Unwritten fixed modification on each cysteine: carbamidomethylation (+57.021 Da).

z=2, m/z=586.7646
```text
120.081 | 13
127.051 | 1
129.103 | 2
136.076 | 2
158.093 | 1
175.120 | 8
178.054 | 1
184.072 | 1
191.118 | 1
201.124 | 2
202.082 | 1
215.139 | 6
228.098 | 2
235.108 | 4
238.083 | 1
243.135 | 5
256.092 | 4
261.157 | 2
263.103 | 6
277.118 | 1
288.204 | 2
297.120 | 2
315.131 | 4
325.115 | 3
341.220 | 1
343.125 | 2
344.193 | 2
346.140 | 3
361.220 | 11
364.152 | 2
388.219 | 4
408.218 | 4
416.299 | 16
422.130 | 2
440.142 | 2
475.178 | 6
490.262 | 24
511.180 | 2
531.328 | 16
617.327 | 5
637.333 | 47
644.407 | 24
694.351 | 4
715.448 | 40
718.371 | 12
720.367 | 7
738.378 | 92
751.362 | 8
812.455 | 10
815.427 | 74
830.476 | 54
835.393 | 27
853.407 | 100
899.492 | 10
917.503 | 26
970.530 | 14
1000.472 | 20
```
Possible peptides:
1) GDFDTFESVR | 99%
Precursor error: +0.1 ppm
Share of listed intensity explained: 49%
Backbone bonds with an ion: 7 of 9
From protein: ATP-binding cassette sub-family F member 1 (BN1205_010090, A0A0F7URF8)
Protein positions: 462-471
Species: Toxoplasma gondii
Observed mass: 1171.515 Da
Peak identities: 853.407 y7 | 738.378 y6 | 637.333 y5 | 835.393 y7-H2O | 490.262 y4 | 1000.472 y8 | 120.081 immonium F | 361.220 y3 | 175.120 y1 | 720.367 y6-H2O | 263.103 DF internal | 235.108 DF-CO internal | 346.140 FDT-H2O internal | 344.193 y3-NH3 | 364.152 FDT internal | 277.118 FE internal | 158.093 y1-NH3

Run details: Species listed for the study: Toxoplasma gondii RH and Toxoplasma gondii PRU. Conditions of this sample: genotype: HA-Flag-tagged MORC, ku80 knockout; material: parasite cell extract, affinity purified eluate gel band; treatment: anti-FLAG pull-down of MORC. Protein digestion was performed with trypsin.